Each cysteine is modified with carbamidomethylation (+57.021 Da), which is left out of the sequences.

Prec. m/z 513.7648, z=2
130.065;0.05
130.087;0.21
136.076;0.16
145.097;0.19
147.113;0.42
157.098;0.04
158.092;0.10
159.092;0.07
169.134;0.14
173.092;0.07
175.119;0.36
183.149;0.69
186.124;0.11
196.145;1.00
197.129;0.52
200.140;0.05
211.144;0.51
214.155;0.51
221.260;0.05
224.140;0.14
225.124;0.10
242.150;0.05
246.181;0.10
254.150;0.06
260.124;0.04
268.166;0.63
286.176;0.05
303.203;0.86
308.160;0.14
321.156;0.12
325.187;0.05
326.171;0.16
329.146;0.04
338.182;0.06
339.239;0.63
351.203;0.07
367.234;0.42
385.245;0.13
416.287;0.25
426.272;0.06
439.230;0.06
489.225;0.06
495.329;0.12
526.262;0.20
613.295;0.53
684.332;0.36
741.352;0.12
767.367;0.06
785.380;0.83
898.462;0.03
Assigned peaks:
- y1, 175.119
- y2, 338.182
- y3, 439.230
- y4, 526.262
- y5, 613.295
- y6, 684.332
- y7, 785.380
- y8, 898.462
- b2, 242.150
- y1-NH3, 158.092
- y2-NH3, 321.156
- y7-H2O, 767.367
- b2-H2O, 224.140
- b2-NH3, 225.124
- b3-H2O, 325.187
- b3-NH3, 326.171
- a2, 214.155
- TAS internal, 260.124
- ITA-H2O internal, 268.166
- ITA internal, 286.176
- imm Y, 136.076
Peptide candidates: {"QITASSTYR": "very high, 99%"}
Modified residues: none
Chemical formula: C43H71N13O16
Theoretical neutral mass: 1025.5142 Da
Bond coverage: 8 of 8
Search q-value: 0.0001
Observed mass: 1025.515 Da
Order not shown by the fragments: none

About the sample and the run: The analysed material came from Equus caballus. Conditions of this sample: material: synovial fluid; health: healthy; collection: post mortem, abattoir; extract: ProteoMiner low-abundance protein enrichment, on-bead tryptic digest. The protease here was trypsin. The experiment used Q Exactive as its mass spectrometer.